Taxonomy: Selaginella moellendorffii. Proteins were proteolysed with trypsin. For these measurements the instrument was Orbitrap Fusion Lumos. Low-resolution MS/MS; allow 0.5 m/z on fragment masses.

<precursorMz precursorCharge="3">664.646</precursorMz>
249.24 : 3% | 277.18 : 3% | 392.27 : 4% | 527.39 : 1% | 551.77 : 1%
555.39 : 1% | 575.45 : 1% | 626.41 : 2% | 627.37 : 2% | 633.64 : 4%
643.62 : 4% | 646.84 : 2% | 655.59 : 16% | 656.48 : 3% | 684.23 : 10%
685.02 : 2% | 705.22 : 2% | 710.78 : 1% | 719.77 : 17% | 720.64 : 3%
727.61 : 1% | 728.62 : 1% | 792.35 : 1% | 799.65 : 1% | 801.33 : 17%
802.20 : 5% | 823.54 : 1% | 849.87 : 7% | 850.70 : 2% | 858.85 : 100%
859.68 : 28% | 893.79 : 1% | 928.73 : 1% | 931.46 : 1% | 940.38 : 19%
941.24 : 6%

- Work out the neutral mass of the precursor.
  The m/z less the proton mass (1.00728), all multiplied by 3, is 1990.916 Da.

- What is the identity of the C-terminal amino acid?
  It is lysine (K).

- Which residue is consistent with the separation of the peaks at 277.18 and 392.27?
  They sit 115.09 apart, and that matches aspartate (D) (residue mass 115.03).

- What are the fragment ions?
  - 633.64: y11^2
- 684.23: y12^2
- 719.77: y13^2
- 801.33: y14^2
- 858.85: y15^2
- 940.38: y16^2
- 277.18: b2
- 392.27: b3
- 626.41: b5
- 249.24: a2

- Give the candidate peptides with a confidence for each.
  IYDYATYNDLGKPDTDK, high

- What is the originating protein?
  Lipoxygenase (SELMODRAFT_170977, D8RF95), residues 184 to 200; it is shared, with other genes numbering 1.

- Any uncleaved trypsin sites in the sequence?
  No missed cleavages.

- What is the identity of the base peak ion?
  Ion: y15^2. m/z: 858.85. Corresponds to the last 15 residues (DYATYNDLGKPDTDK), charge 2+.

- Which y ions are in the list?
  y11, y12, y13, y14, y15 and y16.